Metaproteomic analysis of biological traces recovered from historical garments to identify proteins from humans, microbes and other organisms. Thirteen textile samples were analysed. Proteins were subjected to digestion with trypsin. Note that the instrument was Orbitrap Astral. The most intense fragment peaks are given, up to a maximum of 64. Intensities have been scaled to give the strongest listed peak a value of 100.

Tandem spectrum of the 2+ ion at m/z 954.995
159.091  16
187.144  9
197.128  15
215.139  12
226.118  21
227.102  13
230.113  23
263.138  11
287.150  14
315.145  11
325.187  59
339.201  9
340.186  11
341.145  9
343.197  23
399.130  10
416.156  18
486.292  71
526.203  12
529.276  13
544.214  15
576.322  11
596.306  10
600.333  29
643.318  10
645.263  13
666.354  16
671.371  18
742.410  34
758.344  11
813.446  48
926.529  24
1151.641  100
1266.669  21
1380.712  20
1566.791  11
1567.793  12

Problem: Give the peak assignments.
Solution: 486.292 = y4, 600.333 = y5 +N, 671.371 = y6 +A, 742.410 = y7 +A, 813.446 = y8 +A, 926.529 = y9 +I, 1151.641 = y11 +PQ, 576.322 = y11++, 1266.669 = y12 +D, 1380.712 = y13 +N, 1566.791 = y14 +W, 215.139 = b2 +IT, 343.197 = b3 +Q, 529.276 = b4 +W, 643.318 = b5 +N, 758.344 = b6 +D, 197.128 = b2-H2O, 325.187 = b3-H2O, 187.144 = a2, 226.118 = int(PQ), 227.102 = int(PE), 230.113 = int(TQ), 287.150 = int(QW-CO), 315.145 = int(QW), 339.201 = int(PQI), 340.186 = int(PEL), 341.145 = int(DPQ), 416.156 = int(WND), 544.214 = int(QWND), 159.091 = immonium W, 1567.793 = y14 13C

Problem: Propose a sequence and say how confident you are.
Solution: ITQWNDPQIAAANPELK
Estimated confidence: firm, 99%

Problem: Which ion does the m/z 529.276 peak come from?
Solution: m/z 529.276 corresponds to b4, i.e. the first 4 residues (ITQW), charge 1+.